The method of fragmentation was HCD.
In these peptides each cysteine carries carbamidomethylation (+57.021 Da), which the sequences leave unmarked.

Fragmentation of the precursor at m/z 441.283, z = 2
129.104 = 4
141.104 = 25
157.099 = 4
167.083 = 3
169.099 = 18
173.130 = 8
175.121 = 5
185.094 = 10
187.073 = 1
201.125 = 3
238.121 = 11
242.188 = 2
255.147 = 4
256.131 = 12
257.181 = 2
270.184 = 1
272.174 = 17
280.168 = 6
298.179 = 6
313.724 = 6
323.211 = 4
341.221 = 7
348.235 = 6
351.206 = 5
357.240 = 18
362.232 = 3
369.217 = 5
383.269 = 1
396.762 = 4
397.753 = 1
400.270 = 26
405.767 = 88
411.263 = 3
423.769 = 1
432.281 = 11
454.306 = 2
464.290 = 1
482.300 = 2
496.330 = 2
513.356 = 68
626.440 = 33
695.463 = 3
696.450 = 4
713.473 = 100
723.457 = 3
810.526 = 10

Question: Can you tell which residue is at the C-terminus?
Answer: Arginine [R].

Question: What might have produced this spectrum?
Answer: APSILKPR [almost certain, 99%]

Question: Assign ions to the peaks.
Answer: 141.104 = a2, 157.099 = internal PS-CO, 167.083 = internal PS-H2O, 169.099 = b2, 173.130 = internal SI-CO, 175.121 = y1, 185.094 = internal PS, 201.125 = internal SI, 238.121 = b3-H2O, 242.188 = internal LK, 255.147 = y2-NH3, 256.131 = b3, 257.181 = y4++, 272.174 = y2, 280.168 = internal PSI-H2O, 298.179 = internal PSI, 313.724 = y5++, 341.221 = a4, 348.235 = y6-H2O++, 351.206 = b4-H2O, 357.240 = y6++, 369.217 = b4, 396.762 = y7-H2O++, 400.270 = y3, 405.767 = y7++, 411.263 = internal PSIL, 432.281 = precursor-H2O++, 454.306 = a5, 464.290 = b5-H2O, 482.300 = b5, 496.330 = y4-NH3, 513.356 = y4, 626.440 = y5, 695.463 = y6-H2O, 696.450 = y6-NH3, 713.473 = y6, 810.526 = y7

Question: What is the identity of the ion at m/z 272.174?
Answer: The peak at m/z 272.174 is the ion y2, which here means the last 2 residues (PR), charge 1+.

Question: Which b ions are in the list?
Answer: b2, b3, b4 and b5.

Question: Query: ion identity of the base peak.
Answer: The peak at m/z 713.473 belongs to y6, i.e. the last 6 residues (SILKPR), charge 1+.

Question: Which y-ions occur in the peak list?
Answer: y1, y2, y3, y4, y5, y6 and y7.